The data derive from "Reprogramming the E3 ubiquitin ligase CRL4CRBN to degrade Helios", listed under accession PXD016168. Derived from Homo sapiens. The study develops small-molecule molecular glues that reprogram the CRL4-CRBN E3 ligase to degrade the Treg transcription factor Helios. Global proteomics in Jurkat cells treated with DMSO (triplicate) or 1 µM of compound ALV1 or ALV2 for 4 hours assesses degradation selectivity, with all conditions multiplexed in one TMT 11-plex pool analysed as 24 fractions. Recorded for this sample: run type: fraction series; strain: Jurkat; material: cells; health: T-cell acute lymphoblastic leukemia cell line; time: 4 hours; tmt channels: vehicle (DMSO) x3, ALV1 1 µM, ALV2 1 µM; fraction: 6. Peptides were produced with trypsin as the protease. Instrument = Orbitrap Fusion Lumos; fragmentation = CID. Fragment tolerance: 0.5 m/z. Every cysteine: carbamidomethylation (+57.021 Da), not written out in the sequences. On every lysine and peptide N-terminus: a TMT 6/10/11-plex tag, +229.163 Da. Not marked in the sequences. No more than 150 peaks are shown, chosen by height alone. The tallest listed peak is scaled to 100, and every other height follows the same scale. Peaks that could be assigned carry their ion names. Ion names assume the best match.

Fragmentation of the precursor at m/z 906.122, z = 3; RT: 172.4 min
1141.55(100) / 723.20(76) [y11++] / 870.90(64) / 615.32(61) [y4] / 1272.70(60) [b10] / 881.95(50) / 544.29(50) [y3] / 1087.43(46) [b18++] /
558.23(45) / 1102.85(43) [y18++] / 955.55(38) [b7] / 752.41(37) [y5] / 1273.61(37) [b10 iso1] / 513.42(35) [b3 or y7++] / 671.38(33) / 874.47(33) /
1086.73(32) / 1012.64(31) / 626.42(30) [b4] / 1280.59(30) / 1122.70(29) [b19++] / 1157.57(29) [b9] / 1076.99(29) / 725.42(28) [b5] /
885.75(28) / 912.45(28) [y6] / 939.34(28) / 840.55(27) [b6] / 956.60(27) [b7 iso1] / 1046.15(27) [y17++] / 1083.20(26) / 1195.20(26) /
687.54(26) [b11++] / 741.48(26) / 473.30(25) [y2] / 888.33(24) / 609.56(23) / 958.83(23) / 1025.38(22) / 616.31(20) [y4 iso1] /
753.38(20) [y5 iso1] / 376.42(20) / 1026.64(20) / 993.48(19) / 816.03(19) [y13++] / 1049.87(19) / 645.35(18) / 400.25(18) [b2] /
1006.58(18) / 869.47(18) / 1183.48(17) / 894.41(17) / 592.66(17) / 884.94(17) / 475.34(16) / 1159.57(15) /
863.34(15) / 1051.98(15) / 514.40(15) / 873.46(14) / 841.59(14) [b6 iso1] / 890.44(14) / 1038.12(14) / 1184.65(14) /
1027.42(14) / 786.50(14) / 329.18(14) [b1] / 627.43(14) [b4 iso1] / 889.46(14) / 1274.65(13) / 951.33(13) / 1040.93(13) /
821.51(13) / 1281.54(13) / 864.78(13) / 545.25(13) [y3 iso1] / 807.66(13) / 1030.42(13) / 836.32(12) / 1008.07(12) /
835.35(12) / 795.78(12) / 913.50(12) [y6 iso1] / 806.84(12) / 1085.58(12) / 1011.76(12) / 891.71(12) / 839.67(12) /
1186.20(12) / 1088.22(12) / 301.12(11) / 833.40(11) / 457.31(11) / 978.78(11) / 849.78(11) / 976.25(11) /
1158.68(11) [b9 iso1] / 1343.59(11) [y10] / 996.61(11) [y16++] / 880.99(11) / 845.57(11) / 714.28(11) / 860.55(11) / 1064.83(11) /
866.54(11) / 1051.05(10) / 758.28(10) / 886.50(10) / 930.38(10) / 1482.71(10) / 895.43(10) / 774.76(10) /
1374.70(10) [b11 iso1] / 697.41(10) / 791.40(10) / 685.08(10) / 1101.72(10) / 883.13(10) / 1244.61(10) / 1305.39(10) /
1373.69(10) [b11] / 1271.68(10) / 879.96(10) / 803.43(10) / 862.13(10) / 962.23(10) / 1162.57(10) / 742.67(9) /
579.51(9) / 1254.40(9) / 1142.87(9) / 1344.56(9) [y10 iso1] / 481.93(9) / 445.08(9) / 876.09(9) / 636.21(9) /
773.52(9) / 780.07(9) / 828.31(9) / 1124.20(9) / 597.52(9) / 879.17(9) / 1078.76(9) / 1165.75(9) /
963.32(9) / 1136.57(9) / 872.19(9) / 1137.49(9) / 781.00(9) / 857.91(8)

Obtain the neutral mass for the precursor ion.
2715.344 Da, which is the difference m/z − 1.00728 multiplied by 3.

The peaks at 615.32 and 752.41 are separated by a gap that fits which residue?
The separation is 137.09, consistent with histidine (H) at residue mass 137.06.

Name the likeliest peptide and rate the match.
VAILVDDMADTCGTICHAAD(-h2o)K
Certainty: 0.90

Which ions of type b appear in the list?
b1, b2, b4, b5, b6, b7, b9, b10, b11, b18 and b19.